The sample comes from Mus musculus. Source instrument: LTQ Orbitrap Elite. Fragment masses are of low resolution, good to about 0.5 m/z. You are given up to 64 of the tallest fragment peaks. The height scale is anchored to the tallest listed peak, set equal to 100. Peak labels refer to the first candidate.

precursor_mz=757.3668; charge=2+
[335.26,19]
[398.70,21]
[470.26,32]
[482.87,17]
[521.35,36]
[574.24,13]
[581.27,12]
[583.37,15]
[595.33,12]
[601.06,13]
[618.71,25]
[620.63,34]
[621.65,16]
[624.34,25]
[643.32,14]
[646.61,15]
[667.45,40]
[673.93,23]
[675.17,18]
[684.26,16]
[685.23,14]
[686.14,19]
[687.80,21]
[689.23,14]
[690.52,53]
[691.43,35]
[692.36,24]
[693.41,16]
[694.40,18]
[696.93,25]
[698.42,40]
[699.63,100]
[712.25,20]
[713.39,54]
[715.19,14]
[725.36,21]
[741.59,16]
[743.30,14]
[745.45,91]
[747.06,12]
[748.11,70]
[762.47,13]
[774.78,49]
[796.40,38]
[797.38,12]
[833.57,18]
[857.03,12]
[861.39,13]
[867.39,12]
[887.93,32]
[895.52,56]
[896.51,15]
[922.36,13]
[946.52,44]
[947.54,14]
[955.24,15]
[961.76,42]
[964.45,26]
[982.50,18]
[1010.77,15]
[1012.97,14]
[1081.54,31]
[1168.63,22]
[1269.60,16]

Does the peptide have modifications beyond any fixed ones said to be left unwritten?
Affirmative: phosphorylation on S1.

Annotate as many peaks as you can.
y3: 335.26
y5: 521.35
y6: 620.63
y7: 691.43
y8: 762.47
y9: 833.57
y10: 946.52
y13^2+: 673.93
b4-98: 470.26
b5-98: 583.37
b7-98: 725.36
b8-98: 796.40
b9-98: 895.52
b10-98: 982.50
b11-98: 1081.54
b12-98: 1168.63
b13-98: 1269.60
precursor-18^2+: 748.11
y6 iso1: 621.65
b8-98 iso1: 797.38
b9-98 iso1: 896.51
y10 iso1: 947.54

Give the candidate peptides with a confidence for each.
#1 S[+79.9663]REDLAAAVSVSTK, probability 99%

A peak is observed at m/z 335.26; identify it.
The signal at m/z 335.26 is annotated y3: the last 3 residues (STK), charge 1+.

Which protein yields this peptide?
Tight junction protein 2 (Tjp2, Q9Z0U1), residues 684 to 697.